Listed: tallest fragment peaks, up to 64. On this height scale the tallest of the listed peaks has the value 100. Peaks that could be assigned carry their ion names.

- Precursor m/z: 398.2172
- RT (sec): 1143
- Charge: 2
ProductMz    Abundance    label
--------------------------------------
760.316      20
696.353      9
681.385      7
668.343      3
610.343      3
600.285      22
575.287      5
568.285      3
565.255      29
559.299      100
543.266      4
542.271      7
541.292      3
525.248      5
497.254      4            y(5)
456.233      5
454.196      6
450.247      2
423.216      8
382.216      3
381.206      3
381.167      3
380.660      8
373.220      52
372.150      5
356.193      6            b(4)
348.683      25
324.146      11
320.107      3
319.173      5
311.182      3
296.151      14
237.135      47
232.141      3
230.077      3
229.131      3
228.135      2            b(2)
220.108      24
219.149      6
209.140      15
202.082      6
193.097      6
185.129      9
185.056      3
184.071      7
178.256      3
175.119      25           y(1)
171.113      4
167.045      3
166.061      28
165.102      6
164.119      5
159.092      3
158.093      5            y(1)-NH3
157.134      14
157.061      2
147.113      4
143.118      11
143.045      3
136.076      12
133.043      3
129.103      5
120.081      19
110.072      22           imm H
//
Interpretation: QVAGAGHR (confidence 40%)
Measured neutral mass: 794.420 Da

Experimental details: The sample comes from Moorella thermoacetica ATCC 39073. Digestion: trypsin. MS instrument: Orbitrap Fusion Lumos | fragmentation: HCD.